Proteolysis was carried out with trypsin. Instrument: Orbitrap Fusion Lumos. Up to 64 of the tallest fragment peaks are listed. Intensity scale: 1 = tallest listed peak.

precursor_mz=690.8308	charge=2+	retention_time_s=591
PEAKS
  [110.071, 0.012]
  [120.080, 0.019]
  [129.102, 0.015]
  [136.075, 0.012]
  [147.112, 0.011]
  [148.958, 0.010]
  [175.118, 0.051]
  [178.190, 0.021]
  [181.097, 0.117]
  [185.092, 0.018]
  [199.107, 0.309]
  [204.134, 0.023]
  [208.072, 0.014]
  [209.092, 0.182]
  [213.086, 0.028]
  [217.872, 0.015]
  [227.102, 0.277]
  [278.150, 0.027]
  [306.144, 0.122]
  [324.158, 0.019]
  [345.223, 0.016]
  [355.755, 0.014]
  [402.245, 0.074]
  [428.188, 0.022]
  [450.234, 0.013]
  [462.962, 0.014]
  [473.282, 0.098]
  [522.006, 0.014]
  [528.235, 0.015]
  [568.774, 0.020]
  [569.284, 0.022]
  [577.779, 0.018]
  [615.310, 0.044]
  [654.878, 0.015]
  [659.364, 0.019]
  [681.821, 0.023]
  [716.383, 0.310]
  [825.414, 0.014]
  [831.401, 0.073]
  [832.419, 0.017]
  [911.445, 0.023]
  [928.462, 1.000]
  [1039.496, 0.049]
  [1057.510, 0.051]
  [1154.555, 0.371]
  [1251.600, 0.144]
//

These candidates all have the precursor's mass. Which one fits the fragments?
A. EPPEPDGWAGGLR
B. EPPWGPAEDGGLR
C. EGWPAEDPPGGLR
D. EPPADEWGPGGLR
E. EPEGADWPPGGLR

Choice A (EPPEPDGWAGGLR). b and y ions with a match: 14 for A, 9 for B, 5 for C, 9 for D and 7 for E.

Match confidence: firm, 99%
Peak labels: 175.118 = y1, 185.092 = int PD-CO, 199.107 = a2, 209.092 = b2-H2O, 213.086 = int PD, 227.102 = b2, 306.144 = b3-H2O, 324.158 = b3, 345.223 = y3, 402.245 = y4, 473.282 = y5, 568.774 = y11-H2O++, 577.779 = y11++, 659.364 = y6, 681.821 = precursor-H2O++, 716.383 = y7, 831.401 = y8, 911.445 = y9-NH3, 928.462 = y9, 1039.496 = y10-H2O, 1057.510 = y10, 1154.555 = y11, 1251.600 = y12